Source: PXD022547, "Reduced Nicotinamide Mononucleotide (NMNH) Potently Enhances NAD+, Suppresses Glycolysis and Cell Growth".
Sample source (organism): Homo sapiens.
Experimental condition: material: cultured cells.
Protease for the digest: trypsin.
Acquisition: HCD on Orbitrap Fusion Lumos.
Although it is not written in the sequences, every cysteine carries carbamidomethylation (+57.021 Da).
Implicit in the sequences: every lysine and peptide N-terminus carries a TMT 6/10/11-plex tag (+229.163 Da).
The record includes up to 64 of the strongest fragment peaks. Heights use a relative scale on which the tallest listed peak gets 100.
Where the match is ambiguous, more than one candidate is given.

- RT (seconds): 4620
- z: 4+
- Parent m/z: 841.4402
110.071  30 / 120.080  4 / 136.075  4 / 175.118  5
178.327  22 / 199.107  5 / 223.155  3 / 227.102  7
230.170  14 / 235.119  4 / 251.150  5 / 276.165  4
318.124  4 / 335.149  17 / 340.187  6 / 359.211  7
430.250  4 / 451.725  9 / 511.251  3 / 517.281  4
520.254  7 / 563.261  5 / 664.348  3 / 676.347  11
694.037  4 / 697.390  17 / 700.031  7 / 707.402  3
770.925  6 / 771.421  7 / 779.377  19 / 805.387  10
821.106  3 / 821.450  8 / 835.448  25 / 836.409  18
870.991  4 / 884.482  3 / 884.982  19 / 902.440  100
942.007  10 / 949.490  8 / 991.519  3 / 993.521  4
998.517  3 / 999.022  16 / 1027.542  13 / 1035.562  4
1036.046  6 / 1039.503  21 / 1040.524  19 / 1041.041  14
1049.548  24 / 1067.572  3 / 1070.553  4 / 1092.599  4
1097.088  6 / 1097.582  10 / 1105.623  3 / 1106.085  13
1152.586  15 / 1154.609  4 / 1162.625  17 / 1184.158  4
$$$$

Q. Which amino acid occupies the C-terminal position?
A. Arginine (R)

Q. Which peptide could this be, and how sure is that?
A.
1. EASFDGISKFEVNNTILHPEIVECR: very strong, 99%

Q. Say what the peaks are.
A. 902.440 is y7, 110.071 is imm(H), 835.448 is b11^2, 1049.548 is b15^2, 1039.503 is y8, 884.982 is b12^2, 779.377 is b5, 1040.524 is b15-H2O^2, 836.409 is b6, 1162.625 is b17^2, 335.149 is y2, 697.390 is b9^2, 999.022 is b14^2, 1152.586 is y9, 230.170 is tag ion, 1041.041 is b15-NH3^2, 1106.085 is b16^2, 676.347 is y5, 942.007 is b13^2, 805.387 is y6, 1097.582 is b16-NH3^2, 451.725 is y7^2, 949.490 is b7, 227.102 is internal PE, 520.254 is y8^2, 771.421 is b10^2 M+1, 359.211 is b1, 1097.088 is b16-H2O^2, 770.925 is b10^2, 340.187 is internal PEI, 175.118 is y1, 563.261 is y4, 251.150 is internal LH, 199.107 is internal PE-CO, 120.080 is imm(F), 318.124 is y2-NH3, 517.281 is b3, 235.119 is internal HP, 430.250 is b2, 821.106 is b18^3, 511.251 is y8-H2O^2, 223.155 is internal LH-CO, 664.348 is b4

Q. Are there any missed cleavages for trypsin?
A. Total missed: 1 (after K9).